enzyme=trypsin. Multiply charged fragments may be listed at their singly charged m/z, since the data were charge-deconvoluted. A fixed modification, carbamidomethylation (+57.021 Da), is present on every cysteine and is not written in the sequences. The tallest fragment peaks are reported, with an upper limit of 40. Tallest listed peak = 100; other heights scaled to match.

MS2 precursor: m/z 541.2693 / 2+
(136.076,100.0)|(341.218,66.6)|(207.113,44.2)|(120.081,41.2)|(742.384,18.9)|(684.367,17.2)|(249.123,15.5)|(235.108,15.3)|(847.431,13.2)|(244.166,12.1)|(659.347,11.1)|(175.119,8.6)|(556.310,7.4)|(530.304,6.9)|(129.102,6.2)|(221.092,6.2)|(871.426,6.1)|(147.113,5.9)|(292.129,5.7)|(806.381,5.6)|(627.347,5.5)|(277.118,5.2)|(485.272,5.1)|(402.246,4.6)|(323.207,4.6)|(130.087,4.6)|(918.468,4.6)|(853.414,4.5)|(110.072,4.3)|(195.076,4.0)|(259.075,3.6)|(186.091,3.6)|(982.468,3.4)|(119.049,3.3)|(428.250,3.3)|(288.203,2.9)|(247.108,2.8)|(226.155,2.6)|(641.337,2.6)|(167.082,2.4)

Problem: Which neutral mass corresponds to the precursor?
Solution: M = (m/z − 1.00728) × 2 = 1080.524 Da.

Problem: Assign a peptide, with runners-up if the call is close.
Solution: YAYGAAGSPPK, high, 99%

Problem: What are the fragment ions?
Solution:
- 129.102: y1-18
- 130.087: y1-17
- 136.076: Y immonium
- 147.113: y1
- 207.113: a2
- 221.092: internal YG
- 226.155: y2-18
- 235.108: b2
- 244.166: y2
- 292.129: internal AYG
- 323.207: y3-18
- 341.218: y3
- 428.250: y4
- 485.272: y5
- 556.310: y6
- 627.347: y7
- 684.367: y8
- 847.431: y9
- 918.468: y10

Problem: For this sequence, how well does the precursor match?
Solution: m/z calculated: 541.2693. Resulting error: 0.0 ppm.

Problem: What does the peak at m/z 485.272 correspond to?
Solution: What appears at m/z 485.272 is y5, namely the last 5 residues (GSPPK), charge 1+.